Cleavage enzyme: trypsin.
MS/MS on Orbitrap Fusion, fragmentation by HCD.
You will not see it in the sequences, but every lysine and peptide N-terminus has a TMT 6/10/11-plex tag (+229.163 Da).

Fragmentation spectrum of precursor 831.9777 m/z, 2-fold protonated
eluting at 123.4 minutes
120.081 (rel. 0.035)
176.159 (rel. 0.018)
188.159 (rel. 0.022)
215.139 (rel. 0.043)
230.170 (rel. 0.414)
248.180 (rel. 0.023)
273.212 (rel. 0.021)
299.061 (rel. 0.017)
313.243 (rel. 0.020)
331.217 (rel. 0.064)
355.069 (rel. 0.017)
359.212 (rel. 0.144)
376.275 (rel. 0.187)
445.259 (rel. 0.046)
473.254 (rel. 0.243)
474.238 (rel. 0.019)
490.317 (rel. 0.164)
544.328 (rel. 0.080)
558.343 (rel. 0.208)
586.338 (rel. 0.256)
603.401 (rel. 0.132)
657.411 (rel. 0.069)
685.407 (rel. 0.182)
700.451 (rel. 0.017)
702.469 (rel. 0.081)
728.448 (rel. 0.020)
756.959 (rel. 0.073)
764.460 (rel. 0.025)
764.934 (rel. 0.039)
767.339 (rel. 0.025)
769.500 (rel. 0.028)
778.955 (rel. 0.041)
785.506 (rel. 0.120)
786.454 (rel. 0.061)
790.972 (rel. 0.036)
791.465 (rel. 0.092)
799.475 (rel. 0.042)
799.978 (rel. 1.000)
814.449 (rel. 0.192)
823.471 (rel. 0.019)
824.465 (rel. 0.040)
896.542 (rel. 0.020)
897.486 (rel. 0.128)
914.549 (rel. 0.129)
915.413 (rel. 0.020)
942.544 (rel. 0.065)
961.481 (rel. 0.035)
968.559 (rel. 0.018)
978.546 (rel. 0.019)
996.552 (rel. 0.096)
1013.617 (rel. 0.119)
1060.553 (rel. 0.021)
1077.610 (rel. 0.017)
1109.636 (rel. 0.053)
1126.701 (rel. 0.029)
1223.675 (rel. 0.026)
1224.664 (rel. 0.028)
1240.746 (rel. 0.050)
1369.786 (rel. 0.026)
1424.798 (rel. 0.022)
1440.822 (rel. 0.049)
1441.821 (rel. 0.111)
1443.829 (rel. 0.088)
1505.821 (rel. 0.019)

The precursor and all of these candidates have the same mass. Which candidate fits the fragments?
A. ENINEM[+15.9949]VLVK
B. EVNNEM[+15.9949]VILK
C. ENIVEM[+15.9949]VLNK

Option: C; peptide: ENIVEM[+15.9949]VLNK.

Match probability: 99%
Fragment annotation: 230.17 cleaved tag, 331.22 a1, 359.21 b1, 376.28 y1, 445.26 a2, 473.25 b2, 474.24 int M[+15.9949]VLN, 490.32 y2, 558.34 a3, 586.34 b3, 603.40 y3, 657.41 a4, 685.41 b4, 702.47 y4, 785.51 y5-64, 786.45 a5, 799.98 parent-64^2, 814.45 b5, 897.49 b6-64, 914.55 y6-64, 961.48 b6, 978.55 y6, 996.55 b7-64, 1013.62 y7-64, 1060.55 b7, 1077.61 y7, 1109.64 b8-64, 1126.70 y8-64, 1223.68 b9-64, 1240.75 y9-64